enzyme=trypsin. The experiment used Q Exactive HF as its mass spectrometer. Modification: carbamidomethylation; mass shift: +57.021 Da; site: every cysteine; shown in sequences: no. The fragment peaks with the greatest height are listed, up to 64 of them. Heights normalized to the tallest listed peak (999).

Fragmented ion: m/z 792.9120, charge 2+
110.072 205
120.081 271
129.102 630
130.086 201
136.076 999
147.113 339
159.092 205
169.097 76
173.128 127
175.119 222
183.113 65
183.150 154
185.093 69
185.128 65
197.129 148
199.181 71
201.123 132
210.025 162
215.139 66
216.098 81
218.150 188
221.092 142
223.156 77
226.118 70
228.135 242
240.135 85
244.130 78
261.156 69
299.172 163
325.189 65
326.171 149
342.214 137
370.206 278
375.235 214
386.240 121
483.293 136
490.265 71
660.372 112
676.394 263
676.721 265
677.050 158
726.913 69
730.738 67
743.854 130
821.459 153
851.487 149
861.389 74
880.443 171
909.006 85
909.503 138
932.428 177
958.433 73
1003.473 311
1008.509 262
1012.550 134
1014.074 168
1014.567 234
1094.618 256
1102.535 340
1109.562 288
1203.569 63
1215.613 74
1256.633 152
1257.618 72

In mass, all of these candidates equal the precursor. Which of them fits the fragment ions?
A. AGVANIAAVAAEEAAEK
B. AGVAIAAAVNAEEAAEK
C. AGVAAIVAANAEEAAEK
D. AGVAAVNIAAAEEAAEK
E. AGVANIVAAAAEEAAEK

The peptide is AGVAAIVAANAEEAAEK (C). Matched b and y fragment ions: 4 for A, 7 for B, 11 for C, 6 for D and 4 for E.

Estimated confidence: firm, 98%
Ion assignments:
129.102,y1-H2O
130.086,y1-NH3
147.113,y1
228.135,b3
299.172,b4
342.214,a5
370.206,b5
483.293,b6
821.459,b10-NH3
861.389,y8
909.503,b11
932.428,y9
1003.473,y10
1102.535,y11
1215.613,y12